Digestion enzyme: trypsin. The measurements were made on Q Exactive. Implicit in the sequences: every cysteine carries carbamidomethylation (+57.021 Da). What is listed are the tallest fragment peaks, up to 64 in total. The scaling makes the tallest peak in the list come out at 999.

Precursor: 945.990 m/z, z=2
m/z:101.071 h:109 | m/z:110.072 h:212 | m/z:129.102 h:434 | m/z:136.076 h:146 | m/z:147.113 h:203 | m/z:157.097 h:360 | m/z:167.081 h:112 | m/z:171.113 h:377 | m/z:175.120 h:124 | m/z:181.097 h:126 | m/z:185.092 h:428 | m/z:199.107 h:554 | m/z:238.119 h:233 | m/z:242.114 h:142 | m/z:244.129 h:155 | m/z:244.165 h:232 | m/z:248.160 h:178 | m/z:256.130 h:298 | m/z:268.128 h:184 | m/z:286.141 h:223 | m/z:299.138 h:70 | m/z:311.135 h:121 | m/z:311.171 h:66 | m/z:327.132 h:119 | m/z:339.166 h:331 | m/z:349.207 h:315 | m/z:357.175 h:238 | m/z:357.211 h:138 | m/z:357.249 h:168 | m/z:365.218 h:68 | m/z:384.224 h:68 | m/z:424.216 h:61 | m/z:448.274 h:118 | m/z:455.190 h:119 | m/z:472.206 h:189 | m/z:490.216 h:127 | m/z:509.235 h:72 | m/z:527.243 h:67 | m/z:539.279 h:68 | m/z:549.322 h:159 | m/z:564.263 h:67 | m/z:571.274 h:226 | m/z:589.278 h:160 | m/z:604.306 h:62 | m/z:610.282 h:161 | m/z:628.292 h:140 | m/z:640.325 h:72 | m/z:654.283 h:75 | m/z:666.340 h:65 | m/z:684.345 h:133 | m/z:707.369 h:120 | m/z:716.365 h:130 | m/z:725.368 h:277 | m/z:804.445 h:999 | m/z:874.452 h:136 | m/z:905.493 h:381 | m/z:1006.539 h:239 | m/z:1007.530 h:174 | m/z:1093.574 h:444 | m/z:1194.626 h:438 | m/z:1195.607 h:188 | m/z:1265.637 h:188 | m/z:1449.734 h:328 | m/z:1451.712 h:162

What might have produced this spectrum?
GVSPTPSATSTTPSATVTTK - confident, 99%

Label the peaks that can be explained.
* 129.102 = a2
* 147.113 = y1
* 157.097 = b2
* 167.081 = int SP-H2O
* 171.113 = int PT-CO
* 181.097 = int PT-H2O
* 185.092 = int SP
* 199.107 = int PT
* 238.119 = int PSA-H2O
* 244.129 = b3
* 248.160 = y2
* 256.130 = int PSA
* 268.128 = int SPT-H2O
* 286.141 = int SPT
* 349.207 = y3
* 357.175 = int TPSA
* 424.216 = b5-H2O
* 448.274 = y4
* 539.279 = b6
* 549.322 = y5
* 716.365 = y15-H2O 2+
* 725.368 = y15 2+
* 804.445 = y8
* 905.493 = y9
* 1006.539 = y10
* 1093.574 = y11
* 1194.626 = y12
* 1449.734 = y15

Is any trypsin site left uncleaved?
Count: 0.

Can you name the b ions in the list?
b2, b3 and b6.

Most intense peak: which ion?
The identity of the m/z 804.445 peak is y8: the last 8 residues (PSATVTTK), charge 1+.

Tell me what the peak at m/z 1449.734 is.
m/z 1449.734, ion y15, the last 15 residues (PSATSTTPSATVTTK), charge 1+.